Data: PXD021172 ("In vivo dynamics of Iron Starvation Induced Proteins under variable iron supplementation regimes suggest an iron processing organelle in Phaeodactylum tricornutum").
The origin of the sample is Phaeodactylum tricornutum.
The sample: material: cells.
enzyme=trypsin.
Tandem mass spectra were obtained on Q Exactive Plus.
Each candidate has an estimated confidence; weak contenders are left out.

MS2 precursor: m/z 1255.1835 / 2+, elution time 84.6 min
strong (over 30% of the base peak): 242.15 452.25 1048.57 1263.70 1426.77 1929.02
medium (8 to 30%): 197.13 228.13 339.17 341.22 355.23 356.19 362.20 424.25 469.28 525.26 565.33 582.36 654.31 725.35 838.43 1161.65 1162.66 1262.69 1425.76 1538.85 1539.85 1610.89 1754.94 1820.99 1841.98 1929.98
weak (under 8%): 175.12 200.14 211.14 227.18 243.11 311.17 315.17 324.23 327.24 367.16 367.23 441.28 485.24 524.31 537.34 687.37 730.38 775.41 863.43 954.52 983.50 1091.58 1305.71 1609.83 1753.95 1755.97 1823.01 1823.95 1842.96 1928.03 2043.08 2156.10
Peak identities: y2-H2O = 200.14, int(LP) = 211.14, int(II) = 227.18, int(IN) = 228.13, b3 = 242.15, int(NIS) = 315.17, int(LPL) = 324.23, a4 = 327.24, int(IIN) = 341.22, b4 = 355.23, y4 = 362.20, a5 = 441.28, b5-NH3 = 452.25, b5 = 469.28, int(PLLAE) = 524.31, y5 = 525.26, b6-NH3 = 565.33, b6 = 582.36, y6 = 654.31, int(PLLAEY) = 687.37, y7 = 725.35, y8 = 838.43, y10 = 1048.57, y11 = 1161.65, y11 13C = 1162.66, y12 = 1262.69, y13 = 1425.76, y14 = 1538.85, y17 = 1753.95, y18-NH3 = 1823.95
Candidates:
1. GAIINISSGSALYTLPLLAEYSGAK, probability 99%
Modified residues: none
Calculated monoisotopic mass: 2508.3476 Da
Precursor mass error: +1.9 ppm
Matched intensity: 58%
Cleavages seen: 15 of 24
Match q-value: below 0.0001